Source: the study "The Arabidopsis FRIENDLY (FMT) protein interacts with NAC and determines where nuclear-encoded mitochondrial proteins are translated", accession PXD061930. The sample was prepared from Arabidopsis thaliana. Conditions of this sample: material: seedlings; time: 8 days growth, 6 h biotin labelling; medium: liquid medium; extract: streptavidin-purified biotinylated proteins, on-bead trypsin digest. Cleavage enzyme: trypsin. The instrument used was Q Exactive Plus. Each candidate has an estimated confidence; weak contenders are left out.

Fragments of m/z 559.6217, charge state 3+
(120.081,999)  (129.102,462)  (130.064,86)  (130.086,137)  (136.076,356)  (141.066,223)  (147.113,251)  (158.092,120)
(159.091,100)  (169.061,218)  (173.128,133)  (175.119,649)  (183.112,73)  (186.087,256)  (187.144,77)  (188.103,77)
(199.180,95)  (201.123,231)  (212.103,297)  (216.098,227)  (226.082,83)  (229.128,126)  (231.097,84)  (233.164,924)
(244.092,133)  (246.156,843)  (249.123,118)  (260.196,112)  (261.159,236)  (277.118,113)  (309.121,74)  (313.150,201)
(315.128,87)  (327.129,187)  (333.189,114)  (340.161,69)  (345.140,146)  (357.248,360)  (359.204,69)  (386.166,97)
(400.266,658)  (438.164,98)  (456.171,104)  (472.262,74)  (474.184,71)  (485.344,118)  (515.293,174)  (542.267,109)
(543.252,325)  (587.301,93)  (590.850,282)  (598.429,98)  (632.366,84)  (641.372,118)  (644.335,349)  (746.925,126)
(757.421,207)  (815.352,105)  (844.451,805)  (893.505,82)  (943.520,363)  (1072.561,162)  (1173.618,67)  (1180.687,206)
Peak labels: 175.119 y1; 400.266 y3; 515.293 y4; 644.335 y5; 757.421 y6; 844.451 y7; 943.520 y8; 472.262 y8²⁺; 1072.561 y9; 1173.618 y10; 261.159 b2; 158.092 y1-NH3; 233.164 a2; 173.128 internal SL-CO; 183.112 internal SL-H2O; 188.103 internal NT-CO; 201.123 internal SL; 216.098 internal NT; 226.082 internal EN-H2O; 231.097 internal TE; 244.092 internal EN; 249.123 internal FE-CO; 277.118 internal FE; 327.129 internal ENT-H2O; 345.140 internal ENT; 474.184 internal ENTE; 120.081 imm F
Possible identities:
- LFENTEVSLEDPKR - 0.99
PTMs: none; Calculated mass: 1675.8417 Da; Share of listed intensity explained: 53%; Backbone bonds with an ion: 10 of 13; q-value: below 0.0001
Apparently also in the isolation window: ANPNTPENELLKPLK (3+), giving 147.113 y1; 186.087 b2; 260.196 y2; 357.248 y3; 485.344 y4; 598.429 y5; 1180.687 y10